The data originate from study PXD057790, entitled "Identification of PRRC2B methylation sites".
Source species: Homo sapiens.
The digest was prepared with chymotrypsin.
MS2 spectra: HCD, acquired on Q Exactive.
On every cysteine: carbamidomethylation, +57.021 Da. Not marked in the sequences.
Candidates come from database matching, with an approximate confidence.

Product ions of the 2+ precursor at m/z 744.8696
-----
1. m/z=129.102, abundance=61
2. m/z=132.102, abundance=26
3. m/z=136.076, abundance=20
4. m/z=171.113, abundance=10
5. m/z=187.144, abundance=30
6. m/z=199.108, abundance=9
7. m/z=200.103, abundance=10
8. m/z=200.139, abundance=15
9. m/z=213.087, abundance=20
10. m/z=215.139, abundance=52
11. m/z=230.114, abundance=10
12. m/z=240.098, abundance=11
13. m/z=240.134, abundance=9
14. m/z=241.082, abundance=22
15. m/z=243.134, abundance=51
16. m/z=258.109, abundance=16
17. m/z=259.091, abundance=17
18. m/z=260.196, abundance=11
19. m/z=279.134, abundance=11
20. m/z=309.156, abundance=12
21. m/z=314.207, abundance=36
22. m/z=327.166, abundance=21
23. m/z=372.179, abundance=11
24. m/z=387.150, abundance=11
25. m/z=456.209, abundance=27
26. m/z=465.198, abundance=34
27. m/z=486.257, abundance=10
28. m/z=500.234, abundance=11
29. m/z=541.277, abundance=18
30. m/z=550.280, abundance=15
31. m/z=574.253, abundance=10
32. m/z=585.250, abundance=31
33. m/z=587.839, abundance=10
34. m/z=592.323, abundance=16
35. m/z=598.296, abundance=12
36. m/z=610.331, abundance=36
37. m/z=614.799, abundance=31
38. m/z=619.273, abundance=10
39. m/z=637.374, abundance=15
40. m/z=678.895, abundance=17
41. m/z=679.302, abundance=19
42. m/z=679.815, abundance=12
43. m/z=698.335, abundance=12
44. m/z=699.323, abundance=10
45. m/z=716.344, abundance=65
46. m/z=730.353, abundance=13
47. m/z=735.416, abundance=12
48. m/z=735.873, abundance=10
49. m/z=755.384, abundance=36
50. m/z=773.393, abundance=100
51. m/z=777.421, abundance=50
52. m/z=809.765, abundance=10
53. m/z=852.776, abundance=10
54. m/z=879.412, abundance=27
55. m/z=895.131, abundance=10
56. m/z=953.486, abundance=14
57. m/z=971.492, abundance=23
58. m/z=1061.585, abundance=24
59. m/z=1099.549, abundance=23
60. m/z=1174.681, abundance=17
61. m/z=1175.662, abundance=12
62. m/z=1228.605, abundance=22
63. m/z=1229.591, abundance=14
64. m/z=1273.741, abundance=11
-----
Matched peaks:
132.102 y1
716.344 y6
879.412 y7
200.139 b2
610.331 b6
773.393 b7
971.492 b9
486.257 b9^2+
1099.549 b10
550.280 b10^2+
1228.605 b11
614.799 b11^2+
243.134 y2-H2O
372.179 y3-H2O
500.234 y4-H2O
698.335 y6-H2O
699.323 y6-NH3
592.323 b6-H2O
755.384 b7-H2O
953.486 b9-H2O
541.277 b10-H2O^2+
735.873 prec-H2O^2+
171.113 internal-PT-CO
199.108 internal-PT
230.114 internal-TQ
240.098 internal-QE-H2O
241.082 internal-EE-H2O
258.109 internal-QE
259.091 internal-EE
309.156 internal-PTQ-H2O
327.166 internal-PTQ
387.150 internal-QEE
456.209 internal-PTQE
585.250 internal-PTQEE
136.076 imm Y
Candidates, best first:
1. AKHSSVYPTQEEL: almost certain
Modified residues: none
Chemical formula: C65H101N17O23
Calculated mass: 1487.7256 Da
Error: -0.7 ppm
Explained intensity: 59%
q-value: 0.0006
Protein: Interleukin enhancer-binding factor 3 (ILF3, Q12906)
Residues: 16-28
Neutral mass: 1487.725 Da
Peptide ends: one end was not made by the enzyme